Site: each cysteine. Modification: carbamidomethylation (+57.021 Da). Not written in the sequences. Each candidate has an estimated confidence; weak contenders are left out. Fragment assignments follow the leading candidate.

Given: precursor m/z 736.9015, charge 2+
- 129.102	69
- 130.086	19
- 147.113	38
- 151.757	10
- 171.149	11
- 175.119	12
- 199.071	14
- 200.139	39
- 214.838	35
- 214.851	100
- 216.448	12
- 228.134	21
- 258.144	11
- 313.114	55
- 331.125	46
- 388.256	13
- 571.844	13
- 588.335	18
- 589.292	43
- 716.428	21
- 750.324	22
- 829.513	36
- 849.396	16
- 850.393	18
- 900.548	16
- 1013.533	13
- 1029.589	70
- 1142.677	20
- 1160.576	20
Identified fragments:
y1 +K: 147.11
y3 +LQ: 388.26
y5 +AE: 588.34
y6 +K: 716.43
y7 +L: 829.51
y8 +A: 900.55
y9 +E: 1029.59
y10 +I: 1142.68
y10^2: 571.84
b4: 331.13
y1-H2O: 129.10
y1-NH3: 130.09
y2-NH3: 258.14
b4-H2O: 313.11
internal KA: 200.14
Best match: GGSEIEALKAELQK (confidence 99%)
Mods: none | Error: +0.2 ppm | Cleavages seen: 8 of 13 | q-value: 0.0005 | From protein: Small ribosomal subunit protein uS3 (rpsC, B9L6M7) | Protein positions: 80-93 | Observed mass: 1471.788 Da | Order taken from the database: G1-E4, A10-E11, L12-Q13

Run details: The sample under study is from Nautilia sp. PV-1. The sample: strain: PV-1; material: cells; genome: NZ_CP026530. Proteins were cut into peptides with trypsin. What were the spectra measured on? Q Exactive HF.